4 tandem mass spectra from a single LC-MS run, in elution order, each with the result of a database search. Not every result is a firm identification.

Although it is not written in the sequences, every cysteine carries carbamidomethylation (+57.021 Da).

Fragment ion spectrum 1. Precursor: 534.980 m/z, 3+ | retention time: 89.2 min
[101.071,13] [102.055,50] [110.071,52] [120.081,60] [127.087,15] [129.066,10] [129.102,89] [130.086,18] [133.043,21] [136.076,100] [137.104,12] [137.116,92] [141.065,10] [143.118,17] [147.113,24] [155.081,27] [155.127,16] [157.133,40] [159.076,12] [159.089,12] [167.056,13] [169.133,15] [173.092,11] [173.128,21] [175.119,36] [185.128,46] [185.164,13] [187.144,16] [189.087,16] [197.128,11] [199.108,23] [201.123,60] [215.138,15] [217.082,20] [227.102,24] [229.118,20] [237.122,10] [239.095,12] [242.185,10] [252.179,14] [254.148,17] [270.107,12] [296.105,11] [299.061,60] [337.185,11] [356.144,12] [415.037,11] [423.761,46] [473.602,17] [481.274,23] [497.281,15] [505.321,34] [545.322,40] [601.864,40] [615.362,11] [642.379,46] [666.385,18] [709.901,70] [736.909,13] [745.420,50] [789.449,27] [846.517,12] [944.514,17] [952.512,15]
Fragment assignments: 175.12 y1 +R, 846.52 y7, 423.76 y7++, 481.27 y8++ +D, 545.32 y9++ +K, 601.86 y10++ +L, 666.39 y11++ +E, 709.90 y12++ +S, 473.60 y12+++, 745.42 y13++ +A, 497.28 y13+++, 185.13 b2 +IA, 642.38 b6, 615.36 y5-NH3, 944.51 y8-NH3, 736.91 y13-NH3++, 254.15 b3-H2O, 157.13 a2, 102.06 imm. E
Putative peptide: IASELKDTISTRLR
Certainty: 0.99
Chemical formula: C68H123N21O23
Explained intensity: 35%
Bonds covered: 8 of 13
Protein: Perilipin-1 (PLIN1, O60240)
Taxon: Homo sapiens

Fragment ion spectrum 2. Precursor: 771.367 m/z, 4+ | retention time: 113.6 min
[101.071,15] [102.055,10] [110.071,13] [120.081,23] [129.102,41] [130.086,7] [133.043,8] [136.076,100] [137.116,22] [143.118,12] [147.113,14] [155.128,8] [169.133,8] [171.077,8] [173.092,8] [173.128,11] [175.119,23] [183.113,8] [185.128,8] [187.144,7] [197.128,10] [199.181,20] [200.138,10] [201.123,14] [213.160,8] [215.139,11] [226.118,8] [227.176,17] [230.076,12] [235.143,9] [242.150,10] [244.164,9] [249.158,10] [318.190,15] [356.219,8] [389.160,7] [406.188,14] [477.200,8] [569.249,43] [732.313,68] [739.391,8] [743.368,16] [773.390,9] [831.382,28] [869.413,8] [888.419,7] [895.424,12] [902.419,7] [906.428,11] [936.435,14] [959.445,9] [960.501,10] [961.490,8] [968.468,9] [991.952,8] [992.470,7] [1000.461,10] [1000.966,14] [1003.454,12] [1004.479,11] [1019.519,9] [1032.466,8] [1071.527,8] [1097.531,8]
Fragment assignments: 175.12 y1 +R, 406.19 y3 +CA, 569.25 y4 +Y, 732.31 y5 +Y, 831.38 y6 +V, 902.42 y7 +A, 1032.47 y17++, 230.08 b2 +DN, 743.37 b7, 906.43 b8 +Y, 1019.52 b9 +L, 389.16 y3-NH3, 1000.46 y17-CH4SO++, 888.42 b8-H2O, 173.09 TA internal, 173.13 SL-CO internal, 183.11 SL-H2O internal, 200.14 AK internal, 201.12 SL internal, 242.15 LQ internal, 101.07 imm. Q, 102.06 imm. E, 133.04 imm. C(cam), 136.08 imm. Y, 1000.97 y17-CH4SO++ 13C
Putative peptide: DNAKNSLYLQM[Oxidation]NSLRAEDTAVYYCAR
Certainty: 0.90
Chemical formula: C130H204N38O45S2
Explained intensity: 52%
Bonds covered: 10 of 25

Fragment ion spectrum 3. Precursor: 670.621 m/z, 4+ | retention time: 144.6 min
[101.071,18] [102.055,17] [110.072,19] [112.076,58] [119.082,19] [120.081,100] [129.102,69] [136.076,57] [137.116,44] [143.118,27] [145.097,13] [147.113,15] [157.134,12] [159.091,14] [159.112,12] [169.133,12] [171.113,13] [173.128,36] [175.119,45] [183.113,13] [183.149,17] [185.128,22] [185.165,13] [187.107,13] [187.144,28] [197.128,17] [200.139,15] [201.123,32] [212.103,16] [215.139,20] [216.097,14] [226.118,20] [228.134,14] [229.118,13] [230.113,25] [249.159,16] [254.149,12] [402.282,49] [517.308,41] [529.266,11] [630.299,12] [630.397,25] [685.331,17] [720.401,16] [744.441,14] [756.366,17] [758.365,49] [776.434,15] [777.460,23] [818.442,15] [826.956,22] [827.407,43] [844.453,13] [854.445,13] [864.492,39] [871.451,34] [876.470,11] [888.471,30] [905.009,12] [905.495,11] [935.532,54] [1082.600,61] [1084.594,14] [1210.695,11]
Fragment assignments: 175.12 y1 +R, 402.28 y3 +KV, 517.31 y4 +D, 630.40 y5 +I, 777.46 y6 +F, 864.49 y7 +S, 935.53 y8 +A, 1082.60 y9 +F, 1210.70 y10 +K, 776.43 y13++ +LNN, 826.96 y14++ +T, 529.27 b4, 818.44 y14-NH3++, 101.07 imm. Q, 102.06 imm. E, 120.08 imm. F
Putative peptide: [Acetyl]-TQEKEQIKTLNNKFASFIDKVR
Certainty: 0.80
Alternative assignments: TQEK[Acetyl]EQIKTLNNKFASFIDKVR (0.15)
The site of the modification is ambiguous.
Protein: Keratin, type II cytoskeletal 8 (KRT8, P05787)
Taxon: Homo sapiens

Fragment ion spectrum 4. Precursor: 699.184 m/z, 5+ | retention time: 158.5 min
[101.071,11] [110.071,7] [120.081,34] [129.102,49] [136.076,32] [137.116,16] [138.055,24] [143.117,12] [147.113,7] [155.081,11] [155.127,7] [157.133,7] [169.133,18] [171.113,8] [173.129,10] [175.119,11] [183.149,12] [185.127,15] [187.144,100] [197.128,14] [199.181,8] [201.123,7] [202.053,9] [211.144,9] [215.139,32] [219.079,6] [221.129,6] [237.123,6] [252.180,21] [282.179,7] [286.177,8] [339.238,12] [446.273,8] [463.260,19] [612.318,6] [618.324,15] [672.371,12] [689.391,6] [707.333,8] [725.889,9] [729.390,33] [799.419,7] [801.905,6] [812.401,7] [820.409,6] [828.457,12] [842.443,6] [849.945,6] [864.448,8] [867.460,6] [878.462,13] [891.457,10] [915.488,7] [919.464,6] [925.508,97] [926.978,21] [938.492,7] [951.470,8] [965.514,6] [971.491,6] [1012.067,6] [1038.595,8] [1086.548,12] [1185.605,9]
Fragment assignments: 175.12 y1 +R, 446.27 y4 +TLG, 672.37 y6 +PE, 729.39 y7 +G, 828.46 y8 +V, 925.51 y9 +P, 463.26 y9++, 1038.60 y10 +I, 215.14 b2 +TI, 286.18 b3 +A, 197.13 b2-H2O, 187.14 a2, 282.18 API internal, 339.24 PIK internal, 101.07 imm. Q
Putative peptide: TIAM[Oxidation]DGTEGLVRGQKVLDSGAPIKIPVGPETLGR
Certainty: 0.90
Chemical formula: C151H259N43O49S
Explained intensity: 41%
Bonds covered: 9 of 33
Protein: ATP synthase F(1) complex subunit beta, mitochondrial (ATP5F1B, P06576)
Taxon: Homo sapiens

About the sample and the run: The sample under study is from Homo sapiens. Sample details: material: breast tumour tissue (FFPE) spiked with super-SILAC mix. Proteins were subjected to digestion with trypsin. Fragmented using HCD.